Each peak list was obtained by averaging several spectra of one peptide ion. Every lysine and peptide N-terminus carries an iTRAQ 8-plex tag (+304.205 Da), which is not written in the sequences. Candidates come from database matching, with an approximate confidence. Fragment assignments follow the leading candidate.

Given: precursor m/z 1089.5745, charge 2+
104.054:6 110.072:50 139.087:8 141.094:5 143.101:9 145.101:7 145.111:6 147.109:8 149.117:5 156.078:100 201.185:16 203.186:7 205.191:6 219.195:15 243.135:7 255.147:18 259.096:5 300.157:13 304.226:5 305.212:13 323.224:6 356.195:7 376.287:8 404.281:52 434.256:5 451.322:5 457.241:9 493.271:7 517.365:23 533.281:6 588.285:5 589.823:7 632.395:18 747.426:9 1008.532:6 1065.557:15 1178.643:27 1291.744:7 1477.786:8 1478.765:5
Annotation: {"y(1)": 156.078, "y(2)": 255.147, "y(3)": 356.195, "y(4)": 457.241, "y(5)": 588.285, "b(1)": 404.281, "b(2)": 517.365, "b(3)": 632.395, "b(4)": 747.426, "b(6)": 1008.532, "b(7)": 1065.557, "b(8)": 1178.643, "b(9)": 1291.744, "b(11)": 1477.786, "a(1)": 376.287, "internal-IE": 243.135, "internal-IEG": 300.157, "Imm-M": 104.054, "Imm-H": 110.072, "whole tag": 305.212, "b(11) iso1": 1478.765}
Sequences that fit:
* VIN[Deamidated]DNFGIIEGLMTTVH - 0.99
Elemental formula: C90[13C]7H156N23[15N]O30S | Share of listed intensity explained: 74% | Species: Escherichia coli

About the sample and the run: organism=Escherichia coli. Which fragmentation method? HCD.